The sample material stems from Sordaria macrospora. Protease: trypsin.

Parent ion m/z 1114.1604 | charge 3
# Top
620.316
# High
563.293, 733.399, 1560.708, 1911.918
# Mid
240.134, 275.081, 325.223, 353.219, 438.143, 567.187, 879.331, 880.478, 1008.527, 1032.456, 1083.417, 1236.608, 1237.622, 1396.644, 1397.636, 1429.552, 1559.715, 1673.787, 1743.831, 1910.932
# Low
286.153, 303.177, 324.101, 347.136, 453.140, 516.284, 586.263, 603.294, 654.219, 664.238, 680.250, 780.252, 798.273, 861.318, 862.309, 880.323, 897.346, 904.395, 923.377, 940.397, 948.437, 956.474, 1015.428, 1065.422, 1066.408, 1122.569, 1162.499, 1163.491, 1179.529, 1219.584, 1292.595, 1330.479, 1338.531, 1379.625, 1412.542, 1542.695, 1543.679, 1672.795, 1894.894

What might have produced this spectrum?
NC[+57.0215]YESGSVWSC[+57.0215]VPAAIYC[+57.0215]NNQFIGPYQR [99%]

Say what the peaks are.
303.177 y2
563.293 y4
620.316 y5
733.399 y6
1008.527 y8
1122.569 y9
1236.608 y10
1396.644 y11
1559.715 y12
1672.795 y13
1743.831 y14
1911.918 y16
275.081 b2
438.143 b3
567.187 b4
654.219 b5
798.273 b7
897.346 b8
1083.417 b9
1330.479 b11
1429.552 b12
286.153 y2-NH3
603.294 y5-NH3
1219.584 y10-NH3
1379.625 y11-NH3
1542.695 y12-NH3
1894.894 y16-NH3
879.331 b8-H2O
880.323 b8-NH3
1065.422 b9-H2O
240.134 internal PAA
324.101 internal C[+57.0215]Y
347.136 internal SC[+57.0215]V
353.219 internal PAAI
516.284 internal PAAIY
1237.622 y10 13C
1397.636 y11 13C
1560.708 y12 13C

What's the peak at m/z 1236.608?
The peak at m/z 1236.608 comes from y10, that is, the last 10 residues (NNQFIGPYQR), charge 1+.

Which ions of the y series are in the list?
y2, y4, y5, y6, y8, y9, y10, y11, y12, y13, y14 and y16.

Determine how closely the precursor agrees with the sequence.
The theoretical m/z is 1114.1585, which gives an error of +1.7 ppm.

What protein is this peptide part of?
Carboxypeptidase (SMACR_01911, A0A8S8ZX07), residues 355 to 382.